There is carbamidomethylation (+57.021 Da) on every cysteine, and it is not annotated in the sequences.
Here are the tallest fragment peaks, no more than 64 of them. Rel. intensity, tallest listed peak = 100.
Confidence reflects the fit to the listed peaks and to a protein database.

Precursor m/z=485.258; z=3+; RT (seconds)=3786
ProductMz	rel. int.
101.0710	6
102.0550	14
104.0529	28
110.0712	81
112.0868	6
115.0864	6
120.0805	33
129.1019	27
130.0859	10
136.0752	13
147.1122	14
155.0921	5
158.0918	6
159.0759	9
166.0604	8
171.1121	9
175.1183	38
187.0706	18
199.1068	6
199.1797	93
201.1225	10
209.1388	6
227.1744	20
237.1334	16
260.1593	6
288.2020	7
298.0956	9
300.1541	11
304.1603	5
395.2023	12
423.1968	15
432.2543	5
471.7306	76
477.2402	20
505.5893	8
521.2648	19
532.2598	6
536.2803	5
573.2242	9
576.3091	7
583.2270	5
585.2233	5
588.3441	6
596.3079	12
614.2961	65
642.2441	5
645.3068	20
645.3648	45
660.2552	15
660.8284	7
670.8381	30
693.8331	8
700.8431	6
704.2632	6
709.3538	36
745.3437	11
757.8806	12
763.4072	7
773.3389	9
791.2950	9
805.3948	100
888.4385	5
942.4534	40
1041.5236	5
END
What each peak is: imm. E (102.0550); imm. H (110.0712); imm. R-17 (112.0868); y1-17 (158.0918); GE-28 internal (159.0759); LG internal (171.1121); y1 (175.1183); GE internal (187.0706); a2 (199.1797); VH-28 internal (209.1388); b2 (227.1744); VH internal (237.1334); y2 (288.2020); HC internal (298.0956); LGE internal (300.1541); GEVH internal (423.1968); y8^2 (471.7306); y9^2 (521.2648); y5 (588.3441); y11^2 (614.2961); y6 (645.3648); y12^2 (670.8381); y7 (805.3948); y8 (942.4534); y9 (1041.5236)
Proposed sequence: LLGEVHCGSNVLR (firm)
Modifications: only the fixed ones
Formula: C61H104N20O19S
Theoretical neutral mass: 1452.7507 Da
Intensity explained: 63%
Cleavages seen: 9 of 12
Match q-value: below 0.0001
Taxon: Sparus aurata
Residues whose order the peaks leave open: G3-E4, S9-V11

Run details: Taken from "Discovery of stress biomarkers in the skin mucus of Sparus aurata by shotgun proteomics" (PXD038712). Organism of origin: Sparus aurata. Sample conditions: material: skin mucus; treatment: hypoxia. Proteolysis was carried out with trypsin. Measurements were performed with Q Exactive as the instrument.